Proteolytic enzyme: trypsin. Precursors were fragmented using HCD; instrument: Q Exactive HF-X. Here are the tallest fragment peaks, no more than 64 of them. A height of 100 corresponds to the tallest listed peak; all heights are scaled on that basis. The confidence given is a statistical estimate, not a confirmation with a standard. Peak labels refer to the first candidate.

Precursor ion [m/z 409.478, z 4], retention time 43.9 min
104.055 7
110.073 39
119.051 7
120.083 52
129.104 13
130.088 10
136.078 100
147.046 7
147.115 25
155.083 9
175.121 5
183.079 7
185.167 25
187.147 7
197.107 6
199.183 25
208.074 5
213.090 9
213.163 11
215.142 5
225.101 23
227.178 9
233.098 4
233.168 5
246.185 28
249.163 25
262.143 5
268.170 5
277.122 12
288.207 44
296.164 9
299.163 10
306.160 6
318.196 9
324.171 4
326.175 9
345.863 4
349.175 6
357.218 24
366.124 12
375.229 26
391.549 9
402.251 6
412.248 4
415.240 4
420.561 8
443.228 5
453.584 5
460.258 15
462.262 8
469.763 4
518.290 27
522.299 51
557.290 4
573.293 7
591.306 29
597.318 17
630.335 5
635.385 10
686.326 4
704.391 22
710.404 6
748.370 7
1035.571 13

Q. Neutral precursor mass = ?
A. The expression (m/z − 1.00728) × 4 evaluates to 1633.883 Da.

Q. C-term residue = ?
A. R (arginine).

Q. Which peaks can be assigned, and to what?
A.
y1 175.121
y2 288.207
y4 460.258
y5 597.318
y5²⁺ 299.163
y6 710.404
y7²⁺ 412.248
y8²⁺ 469.763
y9 1035.571
y9²⁺ 518.290
y9³⁺ 345.863
y10³⁺ 391.549
y11²⁺ 630.335
y11³⁺ 420.561
y12³⁺ 453.584
y4-NH3 443.228
a2 249.163
int VSH-H2O 306.160
int VSH 324.171
int PDI 326.175
immonium H 110.073
immonium Y 136.078

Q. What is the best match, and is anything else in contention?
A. YLVSHPDILHGDLR (confident)

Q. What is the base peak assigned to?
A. The annotation at m/z 136.078 is immonium Y, which stands for the immonium ion of tyrosine.

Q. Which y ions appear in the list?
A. y1, y2, y4, y5, y6, y7, y8, y9, y10, y11 and y12.